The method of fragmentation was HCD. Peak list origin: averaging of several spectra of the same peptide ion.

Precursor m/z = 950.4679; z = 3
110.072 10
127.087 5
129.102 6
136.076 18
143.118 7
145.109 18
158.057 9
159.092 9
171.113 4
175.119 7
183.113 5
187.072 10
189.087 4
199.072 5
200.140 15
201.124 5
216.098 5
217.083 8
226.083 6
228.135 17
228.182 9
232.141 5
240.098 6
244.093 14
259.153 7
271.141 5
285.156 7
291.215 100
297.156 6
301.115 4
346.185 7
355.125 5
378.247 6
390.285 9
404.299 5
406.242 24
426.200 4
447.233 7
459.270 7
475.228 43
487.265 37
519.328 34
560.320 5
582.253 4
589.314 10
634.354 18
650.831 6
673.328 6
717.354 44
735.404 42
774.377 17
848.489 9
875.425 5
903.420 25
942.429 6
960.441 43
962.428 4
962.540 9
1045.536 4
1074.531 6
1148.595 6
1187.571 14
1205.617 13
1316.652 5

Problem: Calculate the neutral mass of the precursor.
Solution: The value is 2848.382 Da, the product of (m/z − 1.00728) and 3.

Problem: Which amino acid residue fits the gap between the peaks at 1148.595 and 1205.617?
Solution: With a residue mass of 57.021, glycine (G) matches the gap of 57.022.

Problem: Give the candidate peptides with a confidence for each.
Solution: [iTRAQ4plex]-SNELEGEGINLSEQGGENITDLDK[iTRAQ4plex]
Probability: 99%

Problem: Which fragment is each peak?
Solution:
143.118: int. GI-28
145.109: cleaved tag
171.113: int. GI
183.113: int. LS-18
187.072: int. EG
189.087: int. SE-28
199.072: int. SE-18
200.140: int. IN-28
201.124: int. LS
216.098: int. NE-28
217.083: int. SE
226.083: int. NE-18
228.135: int. IN
232.141: b1
244.093: int. NE
285.156: int. GIN
291.215: y1
301.115: int. GEN
346.185: b2
406.242: y2
447.233: a3
475.228: b3
519.328: y3
634.354: y4
717.354: b5
735.404: y5
774.377: b6
848.489: y6
875.425: a7
903.420: b7
942.429: b8-18
960.441: b8
1148.595: y9
1187.571: b10
1205.617: y10
1316.652: y11-17